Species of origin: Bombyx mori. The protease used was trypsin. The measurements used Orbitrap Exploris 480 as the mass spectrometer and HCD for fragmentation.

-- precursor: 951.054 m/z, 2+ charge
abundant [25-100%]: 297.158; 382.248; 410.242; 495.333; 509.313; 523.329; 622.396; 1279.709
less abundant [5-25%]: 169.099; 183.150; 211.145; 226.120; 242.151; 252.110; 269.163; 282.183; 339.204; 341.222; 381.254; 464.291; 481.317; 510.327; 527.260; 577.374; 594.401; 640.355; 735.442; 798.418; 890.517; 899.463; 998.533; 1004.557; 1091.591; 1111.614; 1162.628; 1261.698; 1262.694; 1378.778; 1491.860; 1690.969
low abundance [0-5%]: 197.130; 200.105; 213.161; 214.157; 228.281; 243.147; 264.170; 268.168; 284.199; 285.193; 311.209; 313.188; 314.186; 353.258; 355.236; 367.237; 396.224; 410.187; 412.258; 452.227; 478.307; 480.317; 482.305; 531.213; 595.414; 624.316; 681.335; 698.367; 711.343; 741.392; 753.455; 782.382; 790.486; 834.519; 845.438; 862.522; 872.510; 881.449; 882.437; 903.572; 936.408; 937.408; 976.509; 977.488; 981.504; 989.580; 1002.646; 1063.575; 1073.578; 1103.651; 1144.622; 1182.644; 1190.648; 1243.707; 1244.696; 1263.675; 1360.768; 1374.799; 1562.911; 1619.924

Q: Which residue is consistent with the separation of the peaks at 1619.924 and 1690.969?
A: Difference 71.045, in line with alanine (A) (residue mass 71.037).

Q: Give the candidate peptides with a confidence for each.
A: LPAGAIVPALVTGTLHNSAV (very strong, 99%)

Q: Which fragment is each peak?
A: PA internal (169.099); a2 (183.150); VP internal (197.130); AGA internal (200.105); b2 (211.145); IV internal (213.161); PAG internal (226.120); GAI internal (242.151); HN internal (252.110); b3-H2O (264.170); VPA internal (268.168); b3 (282.183); AIV internal (284.199); PAGA internal (297.158); a4 (311.209); AGAI internal (313.188); b4 (339.204); GAIV internal (341.222); AIVP internal (381.254); a5 (382.248); b5 (410.242); LHNS internal (452.227); a6 (495.333); PAGAIV internal (509.313); b6 (523.329); y5 (527.260); a7 (594.401); b7 (622.396); y13(2+) (640.355); y7 (741.392); b9 (790.486); y8 (798.418); y9-H2O (881.449); y9-NH3 (882.437); y9 (899.463); b10 (903.572); y10-NH3 (981.504); y10 (998.533); b11 (1002.646); y11 (1111.614); y12 (1182.644); y13-H2O (1261.698); y13-NH3 (1262.694); y13 (1279.709); y14-H2O (1360.768); y14 (1378.778); y15 (1491.860); y16 (1562.911); y17 (1619.924); y18 (1690.969)